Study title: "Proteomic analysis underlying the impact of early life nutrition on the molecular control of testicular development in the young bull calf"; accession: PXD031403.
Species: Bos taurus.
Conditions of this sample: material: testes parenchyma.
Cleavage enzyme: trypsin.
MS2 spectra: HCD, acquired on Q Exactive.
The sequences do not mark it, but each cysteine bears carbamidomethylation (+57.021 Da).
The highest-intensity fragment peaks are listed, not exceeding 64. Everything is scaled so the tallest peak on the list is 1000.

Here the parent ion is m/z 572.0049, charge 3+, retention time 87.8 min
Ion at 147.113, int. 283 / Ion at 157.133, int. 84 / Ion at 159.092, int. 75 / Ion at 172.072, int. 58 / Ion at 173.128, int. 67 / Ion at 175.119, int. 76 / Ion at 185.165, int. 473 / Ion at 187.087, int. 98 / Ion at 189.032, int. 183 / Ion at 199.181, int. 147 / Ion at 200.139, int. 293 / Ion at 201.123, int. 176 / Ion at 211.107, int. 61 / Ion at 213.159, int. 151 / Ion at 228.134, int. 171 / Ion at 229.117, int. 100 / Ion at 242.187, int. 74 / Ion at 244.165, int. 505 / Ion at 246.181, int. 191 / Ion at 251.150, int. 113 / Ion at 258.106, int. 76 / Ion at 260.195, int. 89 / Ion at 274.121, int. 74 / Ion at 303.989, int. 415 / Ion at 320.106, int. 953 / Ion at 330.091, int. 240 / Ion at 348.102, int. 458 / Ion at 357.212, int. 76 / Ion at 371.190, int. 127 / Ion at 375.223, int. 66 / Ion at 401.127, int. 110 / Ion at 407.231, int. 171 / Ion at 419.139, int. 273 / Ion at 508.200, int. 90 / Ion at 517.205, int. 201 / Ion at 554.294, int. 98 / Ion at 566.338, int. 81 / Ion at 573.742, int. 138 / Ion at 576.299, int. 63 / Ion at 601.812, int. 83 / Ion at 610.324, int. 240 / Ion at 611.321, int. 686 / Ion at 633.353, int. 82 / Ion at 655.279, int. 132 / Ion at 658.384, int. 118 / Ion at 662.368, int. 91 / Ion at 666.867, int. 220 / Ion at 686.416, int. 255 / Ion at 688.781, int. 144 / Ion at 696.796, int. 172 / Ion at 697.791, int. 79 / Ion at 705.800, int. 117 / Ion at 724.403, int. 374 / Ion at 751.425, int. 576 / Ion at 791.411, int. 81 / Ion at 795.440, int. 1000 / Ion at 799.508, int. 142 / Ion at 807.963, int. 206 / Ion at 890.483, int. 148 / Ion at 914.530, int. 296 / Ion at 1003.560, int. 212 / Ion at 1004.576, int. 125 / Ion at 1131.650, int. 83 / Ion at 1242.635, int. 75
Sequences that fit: {"VLGEAIKIVETTEALK": "99%"}
Chemical formula: C77H136N18O25; Theoretical neutral mass: 1712.9924 Da; Precursor error: +0.3 ppm; Backbone bonds with an ion: 10 of 15; Measured neutral mass: 1712.993 Da; Order taken from the database: G3-E4, A5-I6, T11-A14
Annotated peaks:
- y1, 147.113
- a2, 185.165
- b2, 213.159
- a3, 242.187
- int(GEA), 258.106
- y2, 260.195
- int(LGEA), 371.190
- y10^2, 566.338
- y12^2, 658.384
- y6, 662.368
- y14^2, 751.425
- y7, 791.411
- y15^2, 807.963
- y8, 890.483
- y9, 1003.560
- y10, 1131.650